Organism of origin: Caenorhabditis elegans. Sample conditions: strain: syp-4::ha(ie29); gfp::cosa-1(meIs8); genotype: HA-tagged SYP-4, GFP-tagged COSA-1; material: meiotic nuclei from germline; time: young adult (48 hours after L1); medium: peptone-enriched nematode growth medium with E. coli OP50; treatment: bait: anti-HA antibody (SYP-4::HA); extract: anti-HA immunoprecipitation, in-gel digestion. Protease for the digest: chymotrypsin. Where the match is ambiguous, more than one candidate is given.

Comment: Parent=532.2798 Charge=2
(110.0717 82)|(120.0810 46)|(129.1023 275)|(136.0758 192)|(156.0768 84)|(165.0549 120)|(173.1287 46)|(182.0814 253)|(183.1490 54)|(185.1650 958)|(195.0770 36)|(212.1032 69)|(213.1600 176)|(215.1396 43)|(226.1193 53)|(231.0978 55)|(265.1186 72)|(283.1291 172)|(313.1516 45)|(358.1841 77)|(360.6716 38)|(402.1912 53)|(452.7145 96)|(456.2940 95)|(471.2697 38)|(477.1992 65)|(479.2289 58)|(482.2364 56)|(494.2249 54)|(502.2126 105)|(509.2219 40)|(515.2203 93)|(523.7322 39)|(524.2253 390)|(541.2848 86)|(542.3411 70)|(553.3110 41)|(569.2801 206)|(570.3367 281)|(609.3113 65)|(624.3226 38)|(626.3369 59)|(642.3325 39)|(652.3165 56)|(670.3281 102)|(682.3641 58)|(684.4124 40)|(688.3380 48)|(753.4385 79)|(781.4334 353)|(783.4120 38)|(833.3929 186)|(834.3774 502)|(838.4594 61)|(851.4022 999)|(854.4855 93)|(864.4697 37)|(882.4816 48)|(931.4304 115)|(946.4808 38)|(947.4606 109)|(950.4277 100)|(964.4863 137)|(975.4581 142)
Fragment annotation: 851.4022 y7 | 185.1650 a2 | 834.3774 y7-NH3 | 781.4334 b7 | 570.3367 b5 | 182.0814 y1 | 136.0758 imm Y | 833.3929 y7-H2O | 213.1600 b2 | 283.1291 y2 | 964.4863 y8 | 947.4606 y8-NH3 | 456.2940 b4 | 854.4855 a8 | 753.4385 a7 | 358.1841 internal SRN | 265.1186 y2-H2O | 542.3411 a5 | 212.1032 internal NP | 477.1992 y4-NH3 | 494.2249 y4 | 882.4816 b8 | 313.1516 internal PNT | 553.3110 b5-NH3 | 471.2697 internal ISRN | 946.4808 y8-H2O | 864.4697 b8-H2O
Sequence: VISRNPNTY
Match probability: 0.99
Explained intensity: 63% | Cleavages seen: 6 of 8 | Source protein: DDB1- and CUL4-associated factor 13 (dcaf-13, Q23494) | Position in protein: 5-13 | Taxon: Caenorhabditis elegans